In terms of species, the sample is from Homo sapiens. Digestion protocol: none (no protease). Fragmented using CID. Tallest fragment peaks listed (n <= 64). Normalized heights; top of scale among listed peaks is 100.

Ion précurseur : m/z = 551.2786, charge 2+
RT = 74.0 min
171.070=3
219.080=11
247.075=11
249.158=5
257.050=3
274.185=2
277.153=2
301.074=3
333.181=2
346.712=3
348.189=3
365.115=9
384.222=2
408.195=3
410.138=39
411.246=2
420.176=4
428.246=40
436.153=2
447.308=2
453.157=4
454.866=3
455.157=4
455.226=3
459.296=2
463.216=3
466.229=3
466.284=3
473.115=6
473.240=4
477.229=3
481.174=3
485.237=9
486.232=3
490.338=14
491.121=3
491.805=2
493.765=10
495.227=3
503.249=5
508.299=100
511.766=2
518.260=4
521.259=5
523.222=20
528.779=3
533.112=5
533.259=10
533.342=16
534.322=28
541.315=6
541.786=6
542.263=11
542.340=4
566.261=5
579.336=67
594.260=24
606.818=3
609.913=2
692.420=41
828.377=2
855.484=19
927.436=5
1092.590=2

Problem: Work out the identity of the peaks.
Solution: 274.185 y(2) +VR | 411.246 y(3) +H | 508.299 y(4) +P | 579.336 y(5) +A | 692.420 y(6) +L | 346.712 y(6)++ | 855.484 y(7) +Y | 428.246 y(7)++ | 493.765 y(8)++ +M | 247.075 b(2) +DM | 410.138 b(3) +Y | 523.222 b(4) +L | 594.260 b(5) +A | 828.377 b(7) +PH | 927.436 b(8) +V | 219.080 a(2) | 495.227 a(4) | 566.261 a(5) | 249.158 internal YL-CO | 277.153 internal YL | 348.189 internal YLA | 408.195 internal MYL

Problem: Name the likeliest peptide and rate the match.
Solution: DMYLAPHVR - 0.99

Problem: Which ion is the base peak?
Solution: m/z 508.299 corresponds to y(4), i.e. the last 4 residues (PHVR), charge 1+.

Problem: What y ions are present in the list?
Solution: y2, y3, y4, y5, y6, y7 and y8.

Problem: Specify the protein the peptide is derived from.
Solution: COP9 signalosome complex subunit 1 (GPS1, Q13098), residues 355 to 363.

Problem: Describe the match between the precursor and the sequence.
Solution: Error in ppm: -1.0 (calculated m/z 551.2791).